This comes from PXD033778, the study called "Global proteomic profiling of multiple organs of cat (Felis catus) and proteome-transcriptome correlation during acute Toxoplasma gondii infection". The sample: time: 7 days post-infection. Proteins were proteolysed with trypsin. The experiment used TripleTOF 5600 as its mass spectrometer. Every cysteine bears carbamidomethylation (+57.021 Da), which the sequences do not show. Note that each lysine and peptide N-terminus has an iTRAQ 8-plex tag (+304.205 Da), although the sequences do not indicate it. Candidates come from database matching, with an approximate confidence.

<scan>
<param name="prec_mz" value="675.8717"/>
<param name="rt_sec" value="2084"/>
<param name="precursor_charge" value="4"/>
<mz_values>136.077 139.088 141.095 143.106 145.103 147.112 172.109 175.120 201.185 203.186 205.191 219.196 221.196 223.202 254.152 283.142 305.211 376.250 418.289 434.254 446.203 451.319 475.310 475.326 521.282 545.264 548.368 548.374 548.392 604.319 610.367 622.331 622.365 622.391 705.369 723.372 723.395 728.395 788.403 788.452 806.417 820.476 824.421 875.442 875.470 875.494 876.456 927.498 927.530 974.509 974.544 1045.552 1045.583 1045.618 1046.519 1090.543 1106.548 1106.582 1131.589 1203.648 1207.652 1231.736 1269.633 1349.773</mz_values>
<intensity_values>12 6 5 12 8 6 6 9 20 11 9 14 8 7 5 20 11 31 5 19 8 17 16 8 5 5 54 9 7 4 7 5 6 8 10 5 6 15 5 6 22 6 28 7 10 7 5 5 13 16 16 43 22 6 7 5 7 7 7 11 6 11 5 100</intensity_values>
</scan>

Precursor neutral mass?
It comes to 2699.458 Da, via (m/z − 1.00728) × 4.

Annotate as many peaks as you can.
{"451.319": "y1 +K", "548.368": "y2 +P", "820.476": "y5 +SGQ", "434.254": "b1 +E", "521.282": "b2 +S", "622.331": "b3 +T", "723.372": "b4 +T", "824.421": "b5 +T", "1106.548": "b8 +PGQ", "1269.633": "b9 +Y", "604.319": "b3-H2O", "705.369": "b4-H2O", "806.417": "b5-H2O", "446.203": "internal-PGQY", "545.264": "internal-PGQYV", "136.077": "immonium Y", "305.211": "cleaved tag"}

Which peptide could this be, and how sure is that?
ESTTTPGQYVLTGLQSGQPK - confident, 99%

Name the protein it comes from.
SHC-transforming protein 1 (SHC1, A0ABI7YY74), residues 513 to 532.

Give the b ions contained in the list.
b1, b2, b3, b4, b5, b8 and b9.

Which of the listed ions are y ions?
y1, y2 and y5.